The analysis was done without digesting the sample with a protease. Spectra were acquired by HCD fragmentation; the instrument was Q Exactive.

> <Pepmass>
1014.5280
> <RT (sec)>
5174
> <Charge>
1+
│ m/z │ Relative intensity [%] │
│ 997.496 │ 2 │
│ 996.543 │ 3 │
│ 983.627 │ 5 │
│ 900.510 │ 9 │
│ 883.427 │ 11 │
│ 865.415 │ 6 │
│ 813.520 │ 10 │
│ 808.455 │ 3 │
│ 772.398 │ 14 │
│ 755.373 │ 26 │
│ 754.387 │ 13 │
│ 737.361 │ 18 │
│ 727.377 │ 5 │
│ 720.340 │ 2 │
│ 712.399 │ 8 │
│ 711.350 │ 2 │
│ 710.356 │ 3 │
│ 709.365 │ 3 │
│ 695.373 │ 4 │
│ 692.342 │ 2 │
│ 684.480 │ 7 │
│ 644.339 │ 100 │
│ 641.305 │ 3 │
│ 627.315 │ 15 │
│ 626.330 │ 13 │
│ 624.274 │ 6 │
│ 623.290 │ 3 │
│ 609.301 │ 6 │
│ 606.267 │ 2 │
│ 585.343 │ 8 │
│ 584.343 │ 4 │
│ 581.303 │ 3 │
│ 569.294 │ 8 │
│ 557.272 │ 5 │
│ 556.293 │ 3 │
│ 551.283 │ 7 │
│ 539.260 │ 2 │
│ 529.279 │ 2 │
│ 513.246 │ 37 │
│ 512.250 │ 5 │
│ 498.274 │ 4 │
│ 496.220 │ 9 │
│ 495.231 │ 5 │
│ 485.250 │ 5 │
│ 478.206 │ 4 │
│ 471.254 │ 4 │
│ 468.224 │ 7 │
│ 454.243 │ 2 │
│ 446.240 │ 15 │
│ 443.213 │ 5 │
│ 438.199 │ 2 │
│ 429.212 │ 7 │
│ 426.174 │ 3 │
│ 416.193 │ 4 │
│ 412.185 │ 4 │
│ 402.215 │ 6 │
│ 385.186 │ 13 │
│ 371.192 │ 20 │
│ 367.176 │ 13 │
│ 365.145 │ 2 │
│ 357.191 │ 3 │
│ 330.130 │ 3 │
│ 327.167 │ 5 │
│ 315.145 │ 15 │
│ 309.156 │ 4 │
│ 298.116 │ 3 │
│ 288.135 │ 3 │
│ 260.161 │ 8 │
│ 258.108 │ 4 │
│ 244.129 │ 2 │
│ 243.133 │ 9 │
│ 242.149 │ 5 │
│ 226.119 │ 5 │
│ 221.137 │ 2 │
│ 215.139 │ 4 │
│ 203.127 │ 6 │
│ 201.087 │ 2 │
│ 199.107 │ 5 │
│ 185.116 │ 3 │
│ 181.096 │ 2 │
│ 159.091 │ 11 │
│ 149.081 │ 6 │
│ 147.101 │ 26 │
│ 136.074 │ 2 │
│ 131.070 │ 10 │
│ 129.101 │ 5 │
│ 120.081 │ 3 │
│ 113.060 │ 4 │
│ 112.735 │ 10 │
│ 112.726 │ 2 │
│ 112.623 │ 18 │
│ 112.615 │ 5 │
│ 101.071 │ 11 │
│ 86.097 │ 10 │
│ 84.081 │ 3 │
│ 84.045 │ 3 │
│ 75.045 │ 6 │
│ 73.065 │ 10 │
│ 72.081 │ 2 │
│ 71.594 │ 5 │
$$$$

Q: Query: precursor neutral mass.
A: First m/z − 1.00728, then × 1: 1013.521 Da.

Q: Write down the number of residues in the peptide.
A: Its length is 8 residues.

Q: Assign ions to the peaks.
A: 260.16 -> y2+; 446.24 -> y3+; 644.34 -> y5+; 772.40 -> y6+; 243.13 -> b2+; 371.19 -> b3+; 569.29 -> b5+; 755.37 -> b6+; 883.43 -> b7+; 242.15 -> y2-H2O+; 529.28 -> y4-H2O+; 626.33 -> y5-H2O+; 627.32 -> y5-NH3+; 754.39 -> y6-H2O+; 551.28 -> b5-H2O+; 737.36 -> b6-H2O+; 865.42 -> b7-H2O+; 215.14 -> a2+; 727.38 -> a6+; 997.50 -> parent-NH3+; 181.10 -> internal PT-H2O; 199.11 -> internal PT; 226.12 -> internal QP; 258.11 -> internal EQ; 288.14 -> internal TW; 309.16 -> internal QPT-H2O; 315.15 -> internal WQ; 327.17 -> internal QPT; 367.18 -> internal PTW-H2O; 385.19 -> internal PTW; 416.19 -> internal TWQ; 513.25 -> internal QPTW; 84.05 -> Imm-E-H2O; 86.10 -> Imm-L/I; 101.07 -> Imm-Q; 159.09 -> Imm-W

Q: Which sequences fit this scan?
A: LEQPTWQL
Reliability: 0.99

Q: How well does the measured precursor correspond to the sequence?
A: The computed m/z is 1014.5255; the error is therefore +2.5 ppm.